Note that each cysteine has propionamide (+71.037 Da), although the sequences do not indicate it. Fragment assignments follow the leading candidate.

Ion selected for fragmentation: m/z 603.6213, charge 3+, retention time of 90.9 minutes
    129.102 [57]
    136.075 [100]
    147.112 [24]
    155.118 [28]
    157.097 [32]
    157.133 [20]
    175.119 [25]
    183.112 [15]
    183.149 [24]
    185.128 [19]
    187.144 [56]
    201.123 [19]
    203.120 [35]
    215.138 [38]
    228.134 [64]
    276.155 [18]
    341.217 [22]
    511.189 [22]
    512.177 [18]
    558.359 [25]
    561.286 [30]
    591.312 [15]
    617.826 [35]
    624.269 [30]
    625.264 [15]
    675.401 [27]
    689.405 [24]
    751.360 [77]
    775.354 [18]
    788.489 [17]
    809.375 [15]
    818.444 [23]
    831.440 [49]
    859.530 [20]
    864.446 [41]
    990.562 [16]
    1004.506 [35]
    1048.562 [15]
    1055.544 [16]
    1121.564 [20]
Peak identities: 129.102 (y1-18), 136.075 (Imm-Y), 147.112 (y1), 511.189 (b6-18), 512.177 (b6-17), 558.359 (y5), 624.269 (b7-18), 689.405 (y6), 818.444 (y7), 1004.506 (y9)
Match: EGGGNNLYGEEMVQALK
Confidence: 90%
Mods: none
Bond coverage: 5 of 16
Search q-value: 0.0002
Source protein: Glutathione synthetase (GSS, P48637)
Taxon: Homo sapiens

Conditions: Organism(s): Homo sapiens. Pathological Tau was isolated from post-mortem brain tissue of people with different tauopathies to find disease-specific molecular features. This subset compares progressive supranuclear palsy, corticobasal degeneration and Pick's disease in one brain region (Brodmann area 39). enzyme=trypsin. Recorded with HCD fragmentation (instrument: Q Exactive HF).